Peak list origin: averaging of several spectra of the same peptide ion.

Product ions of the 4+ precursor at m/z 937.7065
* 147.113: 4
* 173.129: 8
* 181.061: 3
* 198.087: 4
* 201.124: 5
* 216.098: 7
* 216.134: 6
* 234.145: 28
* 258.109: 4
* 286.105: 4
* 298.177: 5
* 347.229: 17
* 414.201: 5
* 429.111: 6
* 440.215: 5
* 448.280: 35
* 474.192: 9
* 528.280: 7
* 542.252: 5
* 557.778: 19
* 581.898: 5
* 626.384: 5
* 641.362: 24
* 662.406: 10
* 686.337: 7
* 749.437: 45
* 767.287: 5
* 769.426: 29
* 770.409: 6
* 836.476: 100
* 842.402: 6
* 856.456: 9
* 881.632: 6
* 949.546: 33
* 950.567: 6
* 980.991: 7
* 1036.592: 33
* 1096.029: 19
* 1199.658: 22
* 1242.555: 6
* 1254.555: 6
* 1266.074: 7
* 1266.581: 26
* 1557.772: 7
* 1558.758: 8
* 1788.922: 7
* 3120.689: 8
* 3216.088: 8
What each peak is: 147.113 -> y1 +K | 234.145 -> y2 +S | 347.229 -> y3 +L | 448.280 -> y4 +T | 662.406 -> y6 +TL | 749.437 -> y7 +S | 836.476 -> y8 +S | 949.546 -> y9 +L | 1036.592 -> y10 +S | 1199.658 -> y11 +Y | 980.991 -> y18++ | 1096.029 -> y20++ +TE | 528.280 -> b5 | 641.362 -> b6 +L | 769.426 -> b7 +Q | 856.456 -> b8 +S | 557.778 -> b11++ +GNS | 686.337 -> b13++ +QE | 1557.772 -> b15 +SV | 216.134 -> y2-H2O | 440.215 -> b4-NH3 | 1266.074 -> b24-H2O++ | 1266.581 -> b24-NH3++ | 173.129 -> int VT-CO | 198.087 -> int QS-H2O | 201.124 -> int VT | 216.098 -> int QS | 258.109 -> int QE | 414.201 -> int DNAL | 1558.758 -> b15 iso1
Candidates, best first: {"KVDNALQSGNSQESVTEQDSKDSTYSLSSTLTLSK": "99%"}
Modified residues: none
Calculated monoisotopic mass: 3746.7970 Da
Intensity explained: 83%
Residues the ladder does not order: K1-A5, G9-S11, Q12-E13, S14-V15, T16-E17, Q18-T24, T30-L31

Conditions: The fragments were produced by HCD.